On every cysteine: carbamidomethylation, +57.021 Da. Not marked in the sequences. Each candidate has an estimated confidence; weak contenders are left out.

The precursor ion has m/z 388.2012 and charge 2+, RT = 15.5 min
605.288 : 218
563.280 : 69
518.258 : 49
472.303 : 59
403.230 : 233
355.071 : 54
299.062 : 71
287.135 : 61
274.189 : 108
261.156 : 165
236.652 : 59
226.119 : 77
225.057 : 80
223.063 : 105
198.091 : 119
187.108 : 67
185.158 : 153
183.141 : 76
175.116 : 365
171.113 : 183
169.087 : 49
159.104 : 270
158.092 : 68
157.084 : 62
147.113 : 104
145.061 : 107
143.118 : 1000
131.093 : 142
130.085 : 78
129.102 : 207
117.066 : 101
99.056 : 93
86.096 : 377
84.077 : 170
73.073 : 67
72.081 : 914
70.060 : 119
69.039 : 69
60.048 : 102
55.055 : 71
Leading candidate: AVSDVER
Match probability: 0.95
Chemical formula: C31H54N10O13 | Theoretical neutral mass: 774.3872 Da | Precursor error: +0.9 ppm | Backbone bonds with an ion: 4 of 6 | Source protein: Phosphate-specific transport system accessory protein PhoU (SPD_1227, A0A0H2ZMB2) | Organism: Streptococcus pneumoniae | Residues the ladder does not order: A1-V2, V5-E6
Annotation:
| m/z | ion |
|---|---|
| 143.118 | a2 |
| 72.081 | V immonium |
| 175.116 | y1 |
| 403.230 | y3 |
| 605.288 | y5 |
| 171.113 | b2 |
| 158.092 | y1-NH3 |
| 187.108 | int(VS) |
| 287.135 | y2-NH3 |
| 518.258 | y4 |

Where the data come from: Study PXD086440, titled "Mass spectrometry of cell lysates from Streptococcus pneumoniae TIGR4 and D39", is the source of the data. Species listed for the study: Streptococcus pneumoniae TIGR4 and Streptococcus pneumoniae D39. Recorded for this sample: strain: TIGR4; genotype: wild type; material: cell lysate; extract: size-exclusion fractions 4-5, >10 kDa, SDS-PAGE band. The peptides come from proteins digested with trypsin. For these measurements the instrument was Q Exactive HF.